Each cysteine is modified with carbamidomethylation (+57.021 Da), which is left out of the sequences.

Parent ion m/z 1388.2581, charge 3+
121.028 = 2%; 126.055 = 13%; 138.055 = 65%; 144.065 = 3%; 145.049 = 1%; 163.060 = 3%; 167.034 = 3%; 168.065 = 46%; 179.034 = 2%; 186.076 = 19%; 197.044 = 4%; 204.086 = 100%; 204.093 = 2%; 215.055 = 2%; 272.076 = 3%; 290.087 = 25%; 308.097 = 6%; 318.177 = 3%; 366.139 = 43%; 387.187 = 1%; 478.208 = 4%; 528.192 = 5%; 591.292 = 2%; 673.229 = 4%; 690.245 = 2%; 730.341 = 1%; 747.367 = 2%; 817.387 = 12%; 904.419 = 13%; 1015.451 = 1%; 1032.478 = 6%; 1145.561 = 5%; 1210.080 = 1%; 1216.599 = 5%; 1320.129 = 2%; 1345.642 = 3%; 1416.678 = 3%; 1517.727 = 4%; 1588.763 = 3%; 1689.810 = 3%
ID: unassigned
Neutral mass: 4161.752 Da

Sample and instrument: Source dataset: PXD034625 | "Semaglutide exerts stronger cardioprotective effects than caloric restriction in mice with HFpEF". Sample origin: Mus musculus. Proteins from plasma digested with trypsin, peptides fractionated offline (Dionex Ultimate 3000), separated by Easy-nLC 1200 and measured on Orbitrap Exploris 480 or Q Exactive HF; DDA library runs, DIA for samples. Proteins were proteolysed with trypsin. Fragmentation | HCD.